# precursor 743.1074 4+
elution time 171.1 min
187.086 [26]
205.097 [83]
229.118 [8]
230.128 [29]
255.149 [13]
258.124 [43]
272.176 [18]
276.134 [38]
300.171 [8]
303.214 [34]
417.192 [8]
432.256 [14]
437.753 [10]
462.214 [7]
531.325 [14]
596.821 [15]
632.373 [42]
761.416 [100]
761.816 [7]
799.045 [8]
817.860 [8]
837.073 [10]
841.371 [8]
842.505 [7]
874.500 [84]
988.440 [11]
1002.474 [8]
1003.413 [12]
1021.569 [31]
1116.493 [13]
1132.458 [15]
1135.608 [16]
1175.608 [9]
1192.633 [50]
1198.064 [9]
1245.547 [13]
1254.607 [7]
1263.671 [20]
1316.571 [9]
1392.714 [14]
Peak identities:
b2-H2O+: 187.086
b2+: 205.097
internal LD: 229.118
b3-H2O+: 258.124
internal WL-CO: 272.176
b3+: 276.134
internal WL: 300.171
y2+: 303.214
y3+: 432.256
y7++: 437.753
b4+: 462.214
y4+: 531.325
y10++: 596.821
y5+: 632.373
y6+: 761.416
y21+++: 799.045
y7+: 874.500
y17-NH3++: 1002.474
y8+: 1021.569
y9+: 1135.608
y10-NH3+: 1175.608
y10+: 1192.633
y21++: 1198.064
y22++: 1254.607
y11+: 1263.671
y12+: 1392.714
Suggested sequence: GFAWLDTGTHESFQEAGNFIETVEKR
Certainty: high
Modified residues: none | Formula: C133H193N35O43 | Mass error: +0.5 ppm | Explained intensity: 82% | Cleavages seen: 15 of 25 | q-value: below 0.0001 | Neutral mass: 2968.400 Da | Order not shown by the fragments: G1-F2, D6-Q14, K25-R26

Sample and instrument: The biological material was derived from Chlorobaculum tepidum TLS. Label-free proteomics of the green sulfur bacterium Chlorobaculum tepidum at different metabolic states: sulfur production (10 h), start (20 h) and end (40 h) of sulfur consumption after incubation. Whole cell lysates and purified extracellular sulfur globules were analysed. Recorded for this sample: material: whole cell lysate; time: 40 hours post incubation. Protease for the digest: trypsin. The method of fragmentation was HCD.